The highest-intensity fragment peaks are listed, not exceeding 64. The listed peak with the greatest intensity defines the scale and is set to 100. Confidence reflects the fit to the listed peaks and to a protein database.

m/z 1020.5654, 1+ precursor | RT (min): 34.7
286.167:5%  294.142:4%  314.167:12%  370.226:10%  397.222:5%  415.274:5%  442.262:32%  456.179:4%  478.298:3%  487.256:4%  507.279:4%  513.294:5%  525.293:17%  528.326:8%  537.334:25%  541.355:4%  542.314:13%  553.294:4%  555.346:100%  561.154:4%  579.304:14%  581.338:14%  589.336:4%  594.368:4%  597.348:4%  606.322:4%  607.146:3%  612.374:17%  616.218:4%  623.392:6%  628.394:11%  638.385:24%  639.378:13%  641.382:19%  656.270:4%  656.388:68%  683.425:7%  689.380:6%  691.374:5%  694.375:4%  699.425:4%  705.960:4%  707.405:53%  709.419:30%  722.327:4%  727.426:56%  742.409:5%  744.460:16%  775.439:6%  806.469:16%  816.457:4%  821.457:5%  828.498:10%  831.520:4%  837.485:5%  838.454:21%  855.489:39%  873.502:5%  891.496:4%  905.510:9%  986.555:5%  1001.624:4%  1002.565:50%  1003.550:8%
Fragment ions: 294.142 -> y2; 579.304 -> y5; 707.405 -> y6; 806.469 -> y7; 314.167 -> b3; 442.262 -> b4; 555.346 -> b5; 656.388 -> b6; 727.426 -> b7; 855.489 -> b8; 689.380 -> y6-H2O; 537.334 -> b5-H2O; 638.385 -> b6-H2O; 709.419 -> b7-H2O; 837.485 -> b8-H2O; 838.454 -> b8-NH3; 286.167 -> a3; 628.394 -> a6; 699.425 -> a7; 1002.565 -> prec-H2O; 1003.550 -> prec-NH3; 639.378 -> b6-H2O iso1
Putative peptide: DVVKLTAQF 0.99
Modifications: none
Formula: C47H77N11O14
Theoretical neutral mass: 1019.5651 Da
Protein: Splicing factor 3A subunit 1 (SF3A1, Q15459)
Position in protein: 165-173
Protein's organism: Homo sapiens
Observed mass: 1019.558 Da

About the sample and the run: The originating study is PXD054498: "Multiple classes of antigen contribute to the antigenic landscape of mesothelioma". The sample was taken from Homo sapiens. Sample details: material: pleural effusion cells; clinical group: epithelioid malignant pleural mesothelioma; extract: HLA class I peptides (W6/32 immunoprecipitation). No digest: the peptides were measured without adding a protease. The experiment used Bruker Daltonics timsTOF series as its mass spectrometer.